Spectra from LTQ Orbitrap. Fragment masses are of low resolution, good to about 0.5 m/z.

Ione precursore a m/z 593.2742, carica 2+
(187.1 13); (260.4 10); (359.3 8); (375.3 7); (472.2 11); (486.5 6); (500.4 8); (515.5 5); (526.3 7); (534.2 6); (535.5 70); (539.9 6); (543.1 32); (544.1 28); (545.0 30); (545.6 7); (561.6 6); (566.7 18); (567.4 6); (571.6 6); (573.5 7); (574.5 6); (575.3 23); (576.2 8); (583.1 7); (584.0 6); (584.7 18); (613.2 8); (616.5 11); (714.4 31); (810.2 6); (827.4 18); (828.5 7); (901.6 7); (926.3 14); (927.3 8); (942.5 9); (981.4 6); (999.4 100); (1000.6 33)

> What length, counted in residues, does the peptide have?
It contains 11 residues.

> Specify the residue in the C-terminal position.
K (lysine).

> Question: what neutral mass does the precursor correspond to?
1184.534 Da, the result of (m/z minus 1.00728) times 2.

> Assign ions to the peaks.
y2 = 260.4; y3 = 375.3; y5 = 613.2; y6 = 714.4; y7 = 827.4; y8 = 942.5; y9 = 999.4; y9²⁺ = 500.4; b2 = 187.1; b4 = 359.3; b5 = 472.2; b6 = 573.5; b9 = 926.3; y6-H3PO4 = 616.5; y9-H3PO4 = 901.6; y9-H2O = 981.4; b9 13C = 927.3

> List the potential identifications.
1. SVGDLTS[Phospho]ADLK - 98%

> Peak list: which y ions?
y2, y3, y5, y6, y7, y8 and y9.

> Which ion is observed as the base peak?
The m/z 999.4 peak is y9, meaning the last 9 residues (GDLTSADLK), charge 1+.